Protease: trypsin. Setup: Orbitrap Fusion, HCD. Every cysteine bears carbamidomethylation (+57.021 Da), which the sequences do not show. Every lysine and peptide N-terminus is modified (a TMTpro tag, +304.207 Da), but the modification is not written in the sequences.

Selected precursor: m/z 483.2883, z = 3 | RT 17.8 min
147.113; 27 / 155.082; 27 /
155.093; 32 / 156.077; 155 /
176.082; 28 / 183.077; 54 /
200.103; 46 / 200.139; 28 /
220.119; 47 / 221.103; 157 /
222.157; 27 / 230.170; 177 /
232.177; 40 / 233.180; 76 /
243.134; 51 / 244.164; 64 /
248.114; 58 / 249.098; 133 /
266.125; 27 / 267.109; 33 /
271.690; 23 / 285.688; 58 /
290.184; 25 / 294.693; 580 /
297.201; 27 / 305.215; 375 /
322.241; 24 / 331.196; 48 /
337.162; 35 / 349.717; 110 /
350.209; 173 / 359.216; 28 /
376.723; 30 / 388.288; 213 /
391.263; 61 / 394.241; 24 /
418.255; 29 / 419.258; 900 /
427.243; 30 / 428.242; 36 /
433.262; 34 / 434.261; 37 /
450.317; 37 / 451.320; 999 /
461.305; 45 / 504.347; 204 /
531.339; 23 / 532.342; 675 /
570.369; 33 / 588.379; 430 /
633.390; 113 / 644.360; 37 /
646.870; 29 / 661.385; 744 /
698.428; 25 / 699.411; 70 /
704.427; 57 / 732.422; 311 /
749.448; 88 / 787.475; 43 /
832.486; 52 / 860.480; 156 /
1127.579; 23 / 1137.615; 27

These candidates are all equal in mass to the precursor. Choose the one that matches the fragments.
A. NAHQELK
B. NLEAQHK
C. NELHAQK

It is B, NLEAQHK.

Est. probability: 99%
Peak assignments: {"451.320": "y1+", "419.258": "b1+", "661.385": "b3+", "532.342": "b2+", "294.693": "y2++", "588.379": "y2+", "305.215": "tag ion", "732.422": "b4+", "504.347": "a2+", "350.209": "y3-NH3++", "860.480": "b5+", "633.390": "a3+", "699.411": "y3-NH3+", "391.263": "a1+", "704.427": "a4+", "832.486": "a5+", "243.134": "int(LE)", "200.103": "int(AQ)", "787.475": "y4+", "644.360": "b3-NH3+", "337.162": "int(AQH)", "570.369": "y2-H2O+", "266.125": "int(QH)", "698.428": "y3-H2O+", "394.241": "y4++"}